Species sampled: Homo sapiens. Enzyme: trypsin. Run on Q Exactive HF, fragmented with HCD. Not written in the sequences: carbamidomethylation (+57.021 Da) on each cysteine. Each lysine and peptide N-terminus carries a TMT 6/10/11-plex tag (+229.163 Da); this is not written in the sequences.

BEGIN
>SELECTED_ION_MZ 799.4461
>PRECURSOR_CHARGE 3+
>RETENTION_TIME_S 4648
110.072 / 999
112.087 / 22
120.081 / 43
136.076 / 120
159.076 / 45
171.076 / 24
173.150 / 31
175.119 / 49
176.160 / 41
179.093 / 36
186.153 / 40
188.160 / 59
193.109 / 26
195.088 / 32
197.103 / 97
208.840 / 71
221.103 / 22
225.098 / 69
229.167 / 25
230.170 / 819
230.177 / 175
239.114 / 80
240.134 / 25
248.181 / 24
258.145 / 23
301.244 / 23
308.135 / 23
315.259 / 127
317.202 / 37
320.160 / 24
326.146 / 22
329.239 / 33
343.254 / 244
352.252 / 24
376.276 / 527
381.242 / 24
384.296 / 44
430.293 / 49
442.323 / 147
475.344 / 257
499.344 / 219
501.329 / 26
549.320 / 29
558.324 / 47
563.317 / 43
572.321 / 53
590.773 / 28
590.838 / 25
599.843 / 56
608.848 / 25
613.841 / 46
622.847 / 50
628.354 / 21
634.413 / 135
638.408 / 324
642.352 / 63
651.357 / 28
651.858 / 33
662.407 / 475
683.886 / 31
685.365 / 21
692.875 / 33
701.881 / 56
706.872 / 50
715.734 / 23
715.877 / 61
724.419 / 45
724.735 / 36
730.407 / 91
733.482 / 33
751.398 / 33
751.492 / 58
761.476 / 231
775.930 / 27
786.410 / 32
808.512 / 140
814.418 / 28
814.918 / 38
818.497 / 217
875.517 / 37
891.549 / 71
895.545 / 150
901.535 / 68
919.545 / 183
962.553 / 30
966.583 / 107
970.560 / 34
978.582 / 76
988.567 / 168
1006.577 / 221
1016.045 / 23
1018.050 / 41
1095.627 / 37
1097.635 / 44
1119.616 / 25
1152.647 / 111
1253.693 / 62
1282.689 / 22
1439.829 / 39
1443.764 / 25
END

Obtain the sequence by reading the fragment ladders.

A precursor at m/z 799.4461 with charge 3+ means a neutral mass of 2395.316 Da.

y series from the C-terminal end, starting value H2O + H+ (19.018):
y1 376.276: +357.258 = K(+229.16)
y2 475.344: +99.068 = V
y3 638.408: +163.064 = Y
y4 751.492: +113.084 = L/I
y5 808.512: +57.020 = G
y6 895.545: +87.033 = S
y7 966.583: +71.038 = A
y8 1095.627: +129.044 = E
y9 1152.647: +57.020 = G
y10 1253.693: +101.046 = T
From: last y ion; to: whole peptide (MH+); difference: 1142.63 = a gap of unknown composition

With a proton (1.007) as the starting point, the b ladder from the N-terminus reads:
b1 343.254: +342.247 = L/I with the terminal +229.16
b2 442.323: +99.069 = V
b3 499.344: +57.021 = G
b4 662.407: +163.063 = Y
b5 761.476: +99.069 = V
b6 818.497: +57.021 = G
b7 919.545: +101.048 = T
b8 1006.577: +87.032 = S

The complement of y 1253.693 lies 137.06 from b 1006.577: H

Assigned peptide IVGYVGTSHTGEASGIYVK, theoretical mass 2395.315 Da. Caveat: nothing in these steps tells L from I.

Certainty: firm, 99%
Annotation:
ion	m/z
imm. H	110.07
imm. Y	136.08
int GT	159.08
int SH-CO	197.10
int HT-H2O	221.10
int SH	225.10
cleaved tag	230.17
int HT	239.11
int VGT-H2O	240.13
int VGT	258.15
int TSH-H2O	308.14
a1	315.26
int VGY	320.16
int TSH	326.15
b1	343.25
y1	376.28
b2	442.32
y2	475.34
b3	499.34
b9-H2O++	563.32
b9++	572.32
b10-H2O++	613.84
b10++	622.85
a4	634.41
y3	638.41
b11-H2O++	642.35
b11++	651.36
b11++ 13C	651.86
b4	662.41
y18+++	685.37
b12-H2O++	706.87
b12++	715.88
y4-H2O	733.48
b13++	751.40
y4	751.49
b5	761.48
y5	808.51
b15-H2O++	814.42
b15-H2O++ 13C	814.92
b6	818.50
a7	891.55
y6	895.55
b7-H2O	901.54
b7	919.55
y7	966.58
a8	978.58
b8-H2O	988.57
b8	1006.58
y8	1095.63
y9	1152.65
y10	1253.69